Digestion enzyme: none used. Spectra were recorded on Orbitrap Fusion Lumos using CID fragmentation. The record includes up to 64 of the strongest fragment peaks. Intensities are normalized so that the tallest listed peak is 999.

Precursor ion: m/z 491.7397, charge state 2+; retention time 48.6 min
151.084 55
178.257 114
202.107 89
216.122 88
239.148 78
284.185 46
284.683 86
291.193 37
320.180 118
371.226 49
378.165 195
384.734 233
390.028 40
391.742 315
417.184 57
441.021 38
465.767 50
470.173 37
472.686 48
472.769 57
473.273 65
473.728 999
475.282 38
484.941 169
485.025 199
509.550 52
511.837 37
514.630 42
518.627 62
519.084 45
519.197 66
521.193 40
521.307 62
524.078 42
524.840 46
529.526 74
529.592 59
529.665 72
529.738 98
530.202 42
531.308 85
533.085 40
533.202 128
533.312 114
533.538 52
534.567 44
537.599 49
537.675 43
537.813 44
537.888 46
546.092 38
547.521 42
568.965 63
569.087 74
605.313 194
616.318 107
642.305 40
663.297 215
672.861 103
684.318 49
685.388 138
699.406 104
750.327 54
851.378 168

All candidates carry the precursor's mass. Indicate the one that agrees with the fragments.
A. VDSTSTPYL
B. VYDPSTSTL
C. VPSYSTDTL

B = VYDPSTSTL. Per candidate, the matched b and y ions number 1 for A, 6 for B and 2 for C.

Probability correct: 99%
Fragment assignments: 320.180 y(3), 605.313 y(6), 378.165 b(3), 663.297 b(6), 750.327 b(7), 851.378 b(8)